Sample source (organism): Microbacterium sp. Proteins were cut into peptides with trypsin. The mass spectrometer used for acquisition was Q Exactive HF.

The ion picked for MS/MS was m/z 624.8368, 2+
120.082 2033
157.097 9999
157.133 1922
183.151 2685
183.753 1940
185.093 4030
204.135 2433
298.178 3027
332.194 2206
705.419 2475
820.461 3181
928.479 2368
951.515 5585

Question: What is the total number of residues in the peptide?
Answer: 11 amino acid residues.

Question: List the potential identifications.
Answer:
#1 SPLMDIFIQGK (0.99)

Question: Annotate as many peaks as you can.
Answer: 157.097 = a2 | 951.515 = y8 | 185.093 = b2 | 820.461 = y7 | 298.178 = b3 | 705.419 = y6 | 204.135 = y2 | 332.194 = y3 | 120.082 = Imm-F

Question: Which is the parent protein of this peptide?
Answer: Extracellular solute-binding protein (F6W70_16280, A0AAD3ZXR0, Microbacterium maritypicum), residues 255 to 265; the same sequence is also encoded elsewhere (other genes: 3).

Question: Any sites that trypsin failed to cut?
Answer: None were missed.

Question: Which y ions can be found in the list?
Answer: y2, y3, y6, y7 and y8.

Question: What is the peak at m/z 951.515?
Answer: The ion observed at m/z 951.515 is y8. It represents the last 8 residues (MDIFIQGK), charge 1+.